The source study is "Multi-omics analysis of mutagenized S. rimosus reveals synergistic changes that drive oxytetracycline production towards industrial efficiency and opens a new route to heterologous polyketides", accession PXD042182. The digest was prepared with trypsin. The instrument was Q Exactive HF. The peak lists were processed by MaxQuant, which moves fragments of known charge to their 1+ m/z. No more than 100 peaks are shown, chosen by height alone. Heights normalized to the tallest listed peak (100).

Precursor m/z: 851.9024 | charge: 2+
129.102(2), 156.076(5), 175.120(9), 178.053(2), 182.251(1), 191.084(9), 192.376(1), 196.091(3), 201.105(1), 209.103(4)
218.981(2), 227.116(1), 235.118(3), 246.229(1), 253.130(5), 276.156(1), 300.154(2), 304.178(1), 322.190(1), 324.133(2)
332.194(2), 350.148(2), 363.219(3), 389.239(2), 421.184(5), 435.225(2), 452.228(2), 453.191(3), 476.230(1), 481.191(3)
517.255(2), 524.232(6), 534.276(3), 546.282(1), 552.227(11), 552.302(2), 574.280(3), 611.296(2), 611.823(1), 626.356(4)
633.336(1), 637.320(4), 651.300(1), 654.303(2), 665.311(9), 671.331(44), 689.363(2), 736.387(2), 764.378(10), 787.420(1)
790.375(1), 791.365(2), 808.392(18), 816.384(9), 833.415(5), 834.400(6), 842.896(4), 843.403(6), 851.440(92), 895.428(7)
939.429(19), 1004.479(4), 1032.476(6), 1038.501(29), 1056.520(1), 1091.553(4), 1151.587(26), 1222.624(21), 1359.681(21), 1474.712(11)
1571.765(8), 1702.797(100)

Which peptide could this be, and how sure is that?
{"MPDHAIVMHPGPMNR": 0.99}

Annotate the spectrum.
y(1) (175.12), a(2) (201.11), HA internal (209.10), HP internal (235.12), HAI internal (322.19), DHA internal (324.13), PDH internal (350.15), PDHA internal (421.18), a(4) (453.19), b(4) (481.19), y(4) (517.26), a(5) (524.23), b(5) (552.23), y(5) (574.28), y(11)++ (611.82), PDHAIV internal (633.34), a(6) (637.32), y(6)-NH3 (654.30), b(6) (665.31), y(6) (671.33), a(7) (736.39), b(7) (764.38), y(7)-NH3 (791.37), y(7) (808.39), p-H2O++ (842.90), p-NH3++ (843.40), b(8) (895.43), y(8) (939.43), a(9) (1004.48), b(9) (1032.48), y(9) (1038.50), y(10) (1151.59), y(11) (1222.62), y(12) (1359.68), y(13) (1474.71), y(14) (1571.77), p (1702.80)